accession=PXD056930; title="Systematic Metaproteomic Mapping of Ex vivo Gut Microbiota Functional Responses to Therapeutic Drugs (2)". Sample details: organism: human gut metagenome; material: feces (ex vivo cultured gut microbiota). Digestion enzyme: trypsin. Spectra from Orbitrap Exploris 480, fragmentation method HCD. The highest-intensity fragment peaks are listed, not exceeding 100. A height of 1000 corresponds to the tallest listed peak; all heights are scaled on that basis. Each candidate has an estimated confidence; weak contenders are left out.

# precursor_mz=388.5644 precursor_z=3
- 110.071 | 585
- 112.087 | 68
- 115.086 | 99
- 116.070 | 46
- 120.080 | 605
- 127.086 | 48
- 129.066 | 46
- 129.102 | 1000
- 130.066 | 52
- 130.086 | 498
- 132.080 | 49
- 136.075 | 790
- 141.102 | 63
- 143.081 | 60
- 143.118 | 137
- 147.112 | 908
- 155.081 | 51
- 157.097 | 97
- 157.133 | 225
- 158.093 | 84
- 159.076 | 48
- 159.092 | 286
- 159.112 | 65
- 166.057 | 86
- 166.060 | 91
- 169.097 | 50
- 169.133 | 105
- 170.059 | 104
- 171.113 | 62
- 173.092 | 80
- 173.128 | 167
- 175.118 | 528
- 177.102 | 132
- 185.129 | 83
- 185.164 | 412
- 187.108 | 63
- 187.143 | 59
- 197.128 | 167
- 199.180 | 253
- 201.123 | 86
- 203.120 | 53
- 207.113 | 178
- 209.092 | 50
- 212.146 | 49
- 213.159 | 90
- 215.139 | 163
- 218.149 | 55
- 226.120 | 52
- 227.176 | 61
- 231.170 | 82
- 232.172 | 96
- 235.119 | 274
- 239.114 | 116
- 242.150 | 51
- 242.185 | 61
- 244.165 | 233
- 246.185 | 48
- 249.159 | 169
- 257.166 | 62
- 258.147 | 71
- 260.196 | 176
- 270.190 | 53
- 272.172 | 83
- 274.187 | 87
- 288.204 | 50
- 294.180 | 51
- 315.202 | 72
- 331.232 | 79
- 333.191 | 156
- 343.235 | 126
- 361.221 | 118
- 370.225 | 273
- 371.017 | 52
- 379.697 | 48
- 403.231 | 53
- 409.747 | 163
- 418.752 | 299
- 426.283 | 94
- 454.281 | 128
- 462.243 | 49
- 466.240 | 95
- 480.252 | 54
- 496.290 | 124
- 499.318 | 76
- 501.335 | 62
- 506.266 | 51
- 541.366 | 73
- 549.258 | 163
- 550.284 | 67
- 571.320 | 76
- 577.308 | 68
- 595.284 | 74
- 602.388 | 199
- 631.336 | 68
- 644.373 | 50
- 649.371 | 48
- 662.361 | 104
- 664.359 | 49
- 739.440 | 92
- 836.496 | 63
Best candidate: LVDPHTAVALK, high
Modifications: none | Formula: C53H90N14O15 | Theoretical neutral mass: 1162.6710 Da | Precursor mass error: +0.3 ppm | Intensity explained: 37% | Bonds covered: 8 of 10 | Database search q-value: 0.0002 | Precursor neutral mass: 1162.671 Da | Residues the ladder does not order: L1-V2, A7-V8
Peak identities: 110.071 (imm H) | 129.102 (y1-H2O) | 130.086 (y1-NH3) | 147.112 (y1) | 185.164 (a2) | 213.159 (b2) | 242.150 (int(AVA)) | 242.185 (y2-H2O) | 260.196 (y2) | 331.232 (y3) | 361.221 (y7-H2O²⁺) | 370.225 (y7²⁺) | 409.747 (y8-H2O²⁺) | 418.752 (y8²⁺) | 501.335 (y5) | 506.266 (int(PHTAV)) | 577.308 (int(PHTAVA)) | 602.388 (y6) | 739.440 (y7) | 836.496 (y8)